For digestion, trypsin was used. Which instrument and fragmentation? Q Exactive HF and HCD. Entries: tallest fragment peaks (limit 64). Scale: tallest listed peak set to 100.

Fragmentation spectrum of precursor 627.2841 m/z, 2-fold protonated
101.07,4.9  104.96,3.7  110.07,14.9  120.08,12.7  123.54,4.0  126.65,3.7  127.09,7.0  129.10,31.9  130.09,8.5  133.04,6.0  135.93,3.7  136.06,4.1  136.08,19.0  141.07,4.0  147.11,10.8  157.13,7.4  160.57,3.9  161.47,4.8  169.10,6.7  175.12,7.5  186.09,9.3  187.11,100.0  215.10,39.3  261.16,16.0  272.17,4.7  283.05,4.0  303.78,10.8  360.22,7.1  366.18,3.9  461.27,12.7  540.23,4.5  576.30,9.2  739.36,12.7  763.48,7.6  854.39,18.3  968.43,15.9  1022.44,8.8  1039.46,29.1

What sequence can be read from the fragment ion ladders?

For precursor m/z 627.2841 and charge 2+: neutral mass 1252.554 Da.

y ladder from the C-terminus, baseline water + proton = 19.018:
y1 147.11: +128.09 = K
y2 261.16: +114.05 = N
y3 360.22: +99.06 = V
y4 461.27: +101.05 = T
y5 576.30: +115.03 = D
y6 739.36: +163.06 = Y
y7 854.39: +115.03 = D
y8 968.43: +114.04 = N
y9 1039.46: +71.03 = A
Beyond the last y ion, up to the whole peptide (MH+): 214.10 = tentatively D + V, order unknown

From these steps alone: [214.10]ANDYDTVNK.

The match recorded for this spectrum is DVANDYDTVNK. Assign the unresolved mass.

DV accounts for the 214.10 gap (calc. 214.095).
Total: 1252.557 Da calculated, 1252.554 Da from the precursor.

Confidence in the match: 99%
Labelled peaks: y1 = 147.11, y2 = 261.16, y3 = 360.22, y4 = 461.27, y5 = 576.30, y6 = 739.36, y7 = 854.39, y8 = 968.43, y9 = 1039.46, b2 = 215.10, y1-H2O = 129.10, y1-NH3 = 130.09, y9-NH3 = 1022.44, a2 = 187.11, AN internal = 186.09, Imm-Y = 136.08